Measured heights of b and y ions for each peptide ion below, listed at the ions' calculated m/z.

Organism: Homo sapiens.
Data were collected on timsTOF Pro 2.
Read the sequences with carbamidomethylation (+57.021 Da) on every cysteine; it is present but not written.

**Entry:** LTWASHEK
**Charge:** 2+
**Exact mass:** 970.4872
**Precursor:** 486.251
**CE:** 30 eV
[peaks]
757.363 Th, 100 (y6);
571.283 Th, 46 (y5);
858.410 Th, 31 (y7);
413.214 Th, 29 (y3);
825.389 Th, 26 (b7);
276.155 Th, 24 (y2);
500.246 Th, 10 (y4)
//

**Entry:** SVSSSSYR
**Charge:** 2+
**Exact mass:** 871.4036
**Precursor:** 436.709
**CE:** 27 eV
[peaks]
686.310 Th, 100 (y6);
512.246 Th, 17 (y4);
599.278 Th, 16 (y5);
274.140 Th, 9 (b3);
425.214 Th, 8 (y3);
785.379 Th, 7 (y7);
698.299 Th, 5 (b7);
361.172 Th, 2 (b4)
//

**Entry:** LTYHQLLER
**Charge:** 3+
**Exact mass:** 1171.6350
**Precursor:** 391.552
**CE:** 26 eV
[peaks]
658.388 Th, 100 (y5);
795.447 Th, 37 (y6);
398.227 Th, 33 (y6++);
479.759 Th, 31 (y7++);
417.246 Th, 28 (y3);
530.283 Th, 26 (y8++);
530.330 Th, 25 (y4);
304.162 Th, 24 (y2);
958.510 Th, 14 (y7)
//

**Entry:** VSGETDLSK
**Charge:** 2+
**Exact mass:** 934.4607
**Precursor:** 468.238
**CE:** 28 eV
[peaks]
836.400 Th, 100 (y8);
749.368 Th, 61 (y7);
563.304 Th, 60 (y5);
462.256 Th, 28 (y4);
692.346 Th, 28 (y6);
347.229 Th, 19 (y3);
702.330 Th, 19 (b7);
789.362 Th, 17 (b8);
474.219 Th, 15 (b5)
//

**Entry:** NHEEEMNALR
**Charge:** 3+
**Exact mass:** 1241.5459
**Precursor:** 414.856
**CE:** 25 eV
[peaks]
359.240 Th, 100 (y3);
510.194 Th, 89 (b4);
473.283 Th, 72 (y4);
639.237 Th, 64 (b5);
381.152 Th, 33 (b3);
252.109 Th, 27 (b2);
770.277 Th, 26 (b6);
733.366 Th, 19 (y6);
604.324 Th, 12 (y5);
288.203 Th, 12 (y2);
884.320 Th, 4 (b7)
//

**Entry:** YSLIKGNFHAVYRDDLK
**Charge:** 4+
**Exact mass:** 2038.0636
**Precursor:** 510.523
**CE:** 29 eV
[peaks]
260.197 Th, 100 (y2);
781.907 Th, 98 (y13++);
558.793 Th, 69 (y9++);
251.103 Th, 67 (b2);
809.415 Th, 61 (y6);
894.991 Th, 60 (y15++);
908.484 Th, 60 (y7);
490.264 Th, 57 (y8++);
697.367 Th, 57 (b12++);
364.187 Th, 56 (b3);
632.328 Th, 56 (y10++);
776.430 Th, 52 (b7);
923.499 Th, 41 (b8);
838.449 Th, 36 (y14++);
1116.580 Th, 35 (y9);
979.521 Th, 26 (y8);
689.349 Th, 26 (y11++);
1263.648 Th, 20 (y10);
717.860 Th, 11 (y12++)
//

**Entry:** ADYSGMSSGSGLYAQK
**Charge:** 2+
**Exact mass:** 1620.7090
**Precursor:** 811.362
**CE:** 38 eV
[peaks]
509.272 Th, 100 (y4);
997.495 Th, 88 (y10);
625.229 Th, 75 (b6);
910.463 Th, 68 (y9);
494.188 Th, 66 (b5);
1128.535 Th, 58 (y11);
823.431 Th, 54 (y8);
766.409 Th, 47 (y7);
799.293 Th, 36 (b8);
346.208 Th, 33 (y3);
1272.589 Th, 31 (y13);
1000.368 Th, 31 (b11);
350.135 Th, 30 (b3);
1276.515 Th, 26 (b13);
622.356 Th, 25 (y5);
1113.452 Th, 25 (b12);
1185.557 Th, 23 (y12);
712.261 Th, 22 (b7);
437.167 Th, 18 (b4);
1435.652 Th, 16 (y14);
679.377 Th, 16 (y6);
275.171 Th, 12 (y2);
943.346 Th, 8 (b10)
//

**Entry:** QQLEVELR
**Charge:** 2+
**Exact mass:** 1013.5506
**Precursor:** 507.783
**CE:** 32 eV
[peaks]
758.441 Th, 100 (y6);
417.246 Th, 99 (y3);
645.357 Th, 75 (y5);
288.203 Th, 64 (y2);
516.314 Th, 55 (y4);
886.499 Th, 33 (y7)
//

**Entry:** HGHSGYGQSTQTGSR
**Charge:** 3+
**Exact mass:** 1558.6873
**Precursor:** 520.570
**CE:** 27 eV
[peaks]
412.675 Th, 100 (b8++);
548.279 Th, 98 (y5);
696.285 Th, 88 (b7);
420.220 Th, 74 (y4);
621.268 Th, 67 (b12++);
432.712 Th, 65 (y8++);
649.326 Th, 63 (y6);
325.167 Th, 63 (y6++);
736.358 Th, 55 (y7);
332.147 Th, 54 (b3);
711.821 Th, 45 (y14++);
639.263 Th, 44 (b6);
319.172 Th, 42 (y3);
348.646 Th, 42 (b7++);
824.343 Th, 38 (b8);
921.438 Th, 32 (y9);
1084.502 Th, 31 (y10);
864.417 Th, 29 (y8);
476.200 Th, 23 (b5);
911.375 Th, 15 (b9)
//